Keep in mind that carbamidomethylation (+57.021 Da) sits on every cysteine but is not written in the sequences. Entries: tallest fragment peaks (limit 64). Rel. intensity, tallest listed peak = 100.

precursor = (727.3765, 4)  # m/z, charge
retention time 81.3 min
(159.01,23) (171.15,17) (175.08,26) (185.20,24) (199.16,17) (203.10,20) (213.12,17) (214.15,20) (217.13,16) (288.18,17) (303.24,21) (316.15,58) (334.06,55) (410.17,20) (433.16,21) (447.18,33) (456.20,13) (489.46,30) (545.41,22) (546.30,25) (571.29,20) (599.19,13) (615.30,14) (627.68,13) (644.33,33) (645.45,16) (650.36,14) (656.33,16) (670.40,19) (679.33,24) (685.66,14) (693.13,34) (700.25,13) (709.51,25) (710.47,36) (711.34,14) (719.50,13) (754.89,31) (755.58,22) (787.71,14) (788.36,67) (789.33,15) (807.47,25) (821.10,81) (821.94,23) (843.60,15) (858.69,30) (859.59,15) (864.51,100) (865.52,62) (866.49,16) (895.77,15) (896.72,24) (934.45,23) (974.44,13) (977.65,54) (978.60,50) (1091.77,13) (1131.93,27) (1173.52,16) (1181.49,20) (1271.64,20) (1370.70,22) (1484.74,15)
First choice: DSMIVVWERPASDGGSEILGYVLEKR
Confidence: secure
Formula: C128H204N34O41S
Calculated monoisotopic mass: 2905.4644 Da
Mass error: +4.3 ppm
Backbone bonds with an ion: 14 of 25
Protein: Titin (TTN, Q8WZ42)
Observed mass: 2905.477 Da
Peaks accounted for:
- y7, 864.51
- y22 3+, 821.10
- y7 isotope, 865.52
- b3-H2O, 316.15
- b3, 334.06
- y8, 977.65
- y19 3+, 693.13
- b4, 447.18
- y5, 644.33
- y20 3+, 754.89
- y23 3+, 858.69
- y8 2+, 489.46
- b21 2+ or y20 2+, 1131.93
- y1, 175.08
- b5, 546.30
- y6, 807.47
- Imm-W, 159.01
- y4, 545.41
- y2, 303.24
- b2, 203.10
- b22 2+ or y21 2+, 1181.49
- y5 isotope, 645.45
- y18 2+, 974.44

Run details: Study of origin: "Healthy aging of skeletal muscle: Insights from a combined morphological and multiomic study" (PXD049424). The sample was sourced from Homo sapiens. Sample conditions: material: skeletal muscle biopsy; clinical group: healthy (no neuromuscular disorder); extract: whole tissue protein lysate, tryptic digest. Digestion was done with trypsin. Fragment spectra were generated by HCD and measured on Orbitrap Fusion Lumos. The fragment scans are low resolution (about ±0.5 m/z).